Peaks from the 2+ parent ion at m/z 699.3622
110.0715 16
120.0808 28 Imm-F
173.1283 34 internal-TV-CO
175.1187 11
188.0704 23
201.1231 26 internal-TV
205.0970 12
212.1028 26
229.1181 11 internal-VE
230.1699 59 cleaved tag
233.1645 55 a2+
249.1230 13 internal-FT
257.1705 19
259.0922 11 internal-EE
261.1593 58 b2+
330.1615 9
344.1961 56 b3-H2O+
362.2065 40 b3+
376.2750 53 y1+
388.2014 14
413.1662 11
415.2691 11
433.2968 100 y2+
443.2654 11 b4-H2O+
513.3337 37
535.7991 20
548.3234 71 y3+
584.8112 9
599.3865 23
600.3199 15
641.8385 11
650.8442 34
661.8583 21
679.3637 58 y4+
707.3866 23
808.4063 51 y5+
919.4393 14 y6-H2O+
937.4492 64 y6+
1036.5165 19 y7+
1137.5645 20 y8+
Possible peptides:
#1 IFTVEEMDGK(tmt) | confident, 99%
Mods: a TMT 6/10/11-plex tag on K10; Molecular formula: C59[13C]4H101N12[15N]O20S; Bonds covered: 8 of 9; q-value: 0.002; Order taken from the database: I1-F2

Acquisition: The sample originates from Oceanidesulfovibrio marinus. Sample conditions: run type: fraction series; strain: CS1; material: cells. Enzyme used for proteolysis: trypsin. The instrument in this experiment was Q Exactive Plus; ions were fragmented by HCD.